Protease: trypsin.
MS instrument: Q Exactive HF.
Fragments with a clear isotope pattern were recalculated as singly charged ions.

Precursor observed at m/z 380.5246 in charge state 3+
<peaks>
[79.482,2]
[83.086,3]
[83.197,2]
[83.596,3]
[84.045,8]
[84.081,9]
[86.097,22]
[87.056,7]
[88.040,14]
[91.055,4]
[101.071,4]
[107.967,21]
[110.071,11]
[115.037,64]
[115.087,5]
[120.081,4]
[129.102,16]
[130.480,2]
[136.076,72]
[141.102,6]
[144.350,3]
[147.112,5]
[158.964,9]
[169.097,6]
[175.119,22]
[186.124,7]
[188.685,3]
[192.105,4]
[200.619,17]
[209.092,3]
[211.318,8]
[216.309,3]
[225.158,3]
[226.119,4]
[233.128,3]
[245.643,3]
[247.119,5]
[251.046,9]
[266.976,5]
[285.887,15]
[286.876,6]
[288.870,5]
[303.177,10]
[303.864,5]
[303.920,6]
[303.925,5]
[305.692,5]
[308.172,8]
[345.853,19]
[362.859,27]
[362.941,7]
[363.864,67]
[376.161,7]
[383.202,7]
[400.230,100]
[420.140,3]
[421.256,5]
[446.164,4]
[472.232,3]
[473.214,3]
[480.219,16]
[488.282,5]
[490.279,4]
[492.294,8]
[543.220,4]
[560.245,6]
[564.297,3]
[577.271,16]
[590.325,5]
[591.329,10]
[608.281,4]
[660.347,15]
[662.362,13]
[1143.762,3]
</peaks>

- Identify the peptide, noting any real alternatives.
  NVHEPYPQR, high, 99%

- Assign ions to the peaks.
  175.119 (y1), 303.177 (y2), 400.230 (y3), 200.619 (y3^2), 660.347 (y5), 480.219 (b4), 577.271 (b5), 383.202 (y3-NH3), 192.105 (y3-NH3^2), 560.245 (b5-NH3), 87.056 (a1), 186.124 (a2), 84.045 (immonium E-H2O), 101.071 (immonium Q), 110.071 (immonium H), 136.076 (immonium Y)

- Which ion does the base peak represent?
  mz=400.230; ion=y3; description=the last 3 residues (PQR), charge 1+

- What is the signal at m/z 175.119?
  The peak at m/z 175.119 is the ion y1, which here means the last residue (R), charge 1+.

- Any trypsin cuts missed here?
  No site was missed.